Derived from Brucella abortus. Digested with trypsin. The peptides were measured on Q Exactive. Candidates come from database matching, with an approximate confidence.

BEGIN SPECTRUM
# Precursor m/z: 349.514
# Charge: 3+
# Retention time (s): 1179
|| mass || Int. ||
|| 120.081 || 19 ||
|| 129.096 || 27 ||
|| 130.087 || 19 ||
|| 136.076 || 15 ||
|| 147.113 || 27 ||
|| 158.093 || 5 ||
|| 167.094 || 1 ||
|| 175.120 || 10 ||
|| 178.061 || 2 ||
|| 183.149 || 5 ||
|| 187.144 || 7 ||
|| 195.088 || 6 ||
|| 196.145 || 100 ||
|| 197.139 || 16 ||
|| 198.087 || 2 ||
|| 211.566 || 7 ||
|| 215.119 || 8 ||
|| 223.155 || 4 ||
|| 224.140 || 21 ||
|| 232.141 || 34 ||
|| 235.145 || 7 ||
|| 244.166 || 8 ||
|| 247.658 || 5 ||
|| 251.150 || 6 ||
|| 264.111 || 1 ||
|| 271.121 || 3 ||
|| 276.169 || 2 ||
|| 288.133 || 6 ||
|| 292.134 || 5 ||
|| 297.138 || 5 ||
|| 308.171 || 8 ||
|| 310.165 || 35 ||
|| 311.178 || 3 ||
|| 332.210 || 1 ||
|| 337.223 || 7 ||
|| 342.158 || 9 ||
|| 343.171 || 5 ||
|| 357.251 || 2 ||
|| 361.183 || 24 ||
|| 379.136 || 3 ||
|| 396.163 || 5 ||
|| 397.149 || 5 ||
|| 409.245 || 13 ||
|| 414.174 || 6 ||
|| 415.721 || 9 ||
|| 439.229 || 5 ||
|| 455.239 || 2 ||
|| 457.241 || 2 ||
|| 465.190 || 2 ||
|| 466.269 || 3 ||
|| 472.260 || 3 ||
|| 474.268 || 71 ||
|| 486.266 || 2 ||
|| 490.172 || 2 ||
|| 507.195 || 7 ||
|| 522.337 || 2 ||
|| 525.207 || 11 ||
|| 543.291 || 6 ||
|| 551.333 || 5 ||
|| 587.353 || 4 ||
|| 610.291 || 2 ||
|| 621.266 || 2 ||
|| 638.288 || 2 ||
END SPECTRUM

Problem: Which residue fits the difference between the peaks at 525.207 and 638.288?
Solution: The difference is 113.081, which corresponds to leucine or isoleucine (L/I), residue mass 113.084.

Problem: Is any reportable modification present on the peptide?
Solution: No.

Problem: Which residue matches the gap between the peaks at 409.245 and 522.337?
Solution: Taking the difference yields 113.092, in agreement with leucine or isoleucine (L/I), residue mass 113.084.

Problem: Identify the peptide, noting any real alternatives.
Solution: DGHSQLVYK
Assignment confidence: probable, 95%

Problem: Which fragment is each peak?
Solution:
130.087	y_1-NH3
136.076	Imm-Y
147.113	y_1
379.136	b_4-H2O
397.149	b_4
409.245	y_3
507.195	b_5-H2O
522.337	y_4
525.207	b_5
621.266	b_6-NH3
638.288	b_6

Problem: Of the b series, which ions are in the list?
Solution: b4, b5 and b6.